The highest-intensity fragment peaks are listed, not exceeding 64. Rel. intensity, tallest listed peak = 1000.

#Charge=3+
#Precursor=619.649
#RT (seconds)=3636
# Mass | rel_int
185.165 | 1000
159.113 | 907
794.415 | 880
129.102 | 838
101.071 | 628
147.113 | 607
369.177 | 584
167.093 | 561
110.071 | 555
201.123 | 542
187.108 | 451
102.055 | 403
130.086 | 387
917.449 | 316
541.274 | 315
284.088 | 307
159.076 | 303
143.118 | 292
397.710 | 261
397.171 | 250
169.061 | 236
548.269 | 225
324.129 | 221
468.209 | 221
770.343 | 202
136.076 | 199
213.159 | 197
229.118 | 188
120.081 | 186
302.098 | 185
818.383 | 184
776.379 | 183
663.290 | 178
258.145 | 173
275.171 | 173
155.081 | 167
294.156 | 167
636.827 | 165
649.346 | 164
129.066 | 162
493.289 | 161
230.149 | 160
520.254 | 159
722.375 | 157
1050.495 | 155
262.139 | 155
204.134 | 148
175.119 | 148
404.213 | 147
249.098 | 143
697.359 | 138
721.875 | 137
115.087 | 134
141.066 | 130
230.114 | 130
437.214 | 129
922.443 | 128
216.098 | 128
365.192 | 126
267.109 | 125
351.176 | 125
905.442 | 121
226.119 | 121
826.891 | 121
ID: EGDIAVH[+57.0215]GVQPGVHEAGK, 0.70; anything else, 0.30
Explained peaks:
* 147.113 = y1
* 204.134 = y2
* 275.171 = y3
* 404.213 = y4
* 541.274 = y5
* 697.359 = y7
* 794.415 = y8
* 397.710 = y8^2+
* 636.827 = y12^2+
* 721.875 = y14^2+
* 302.098 = b3
* 129.102 = y1-H2O
* 130.086 = y1-NH3
* 187.108 = y2-NH3
* 258.145 = y3-NH3
* 905.442 = y9-NH3
* 169.061 = b2-H2O
* 284.088 = b3-H2O
* 397.171 = b4-H2O
* 468.209 = b5-H2O
* 818.383 = b8-H2O
* 917.449 = b9-H2O
* 102.055 = a1
* 159.076 = a2
* 129.066 = internal AG
* 155.081 = internal PG
* 201.123 = internal DI-CO
* 226.119 = internal QP
* 229.118 = internal DI
* 249.098 = internal HE-H2O
* 267.109 = internal HE
* 294.156 = internal VH[+57.0215]
* 351.176 = internal VH[+57.0215]G
* 365.192 = internal AVH[+57.0215]
* 437.214 = internal VHEA
* 520.254 = internal PGVHE
* 101.071 = Imm-Q
* 110.071 = Imm-H
* 722.375 = y14^2+ 13C

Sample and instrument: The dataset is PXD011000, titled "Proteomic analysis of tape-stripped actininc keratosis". The sample was obtained from Homo sapiens. Sample details: material: skin stratum corneum (tape strip); clinical group: actinic keratosis lesion. The peptides come from proteins digested with trypsin. The instrument in this experiment was Q Exactive; ions were fragmented by HCD.